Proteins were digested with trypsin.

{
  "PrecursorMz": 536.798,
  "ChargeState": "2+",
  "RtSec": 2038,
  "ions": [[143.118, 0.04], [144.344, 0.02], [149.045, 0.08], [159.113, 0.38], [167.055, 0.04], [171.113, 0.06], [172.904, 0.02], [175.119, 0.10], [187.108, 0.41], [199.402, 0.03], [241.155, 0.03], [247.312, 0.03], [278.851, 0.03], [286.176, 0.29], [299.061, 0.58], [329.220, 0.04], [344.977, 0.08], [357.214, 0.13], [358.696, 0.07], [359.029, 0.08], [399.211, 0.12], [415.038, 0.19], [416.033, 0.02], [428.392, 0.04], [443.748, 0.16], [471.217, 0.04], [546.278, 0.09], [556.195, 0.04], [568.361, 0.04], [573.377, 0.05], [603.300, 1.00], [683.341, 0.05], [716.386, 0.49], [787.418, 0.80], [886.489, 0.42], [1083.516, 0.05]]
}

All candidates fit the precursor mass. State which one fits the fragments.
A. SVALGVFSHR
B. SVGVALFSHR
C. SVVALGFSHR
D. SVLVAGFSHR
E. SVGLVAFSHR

Result: C, SVVALGFSHR.

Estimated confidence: 99%
Fragment assignments: 175.12: y(1); 399.21: y(3); 546.28: y(4); 603.30: y(5); 716.39: y(6); 358.70: y(6)^2+; 787.42: y(7); 886.49: y(8); 443.75: y(8)^2+; 187.11: b(2); 286.18: b(3); 357.21: b(4); 159.11: a(2); 329.22: a(4); 143.12: VA-28 internal; 171.11: VA internal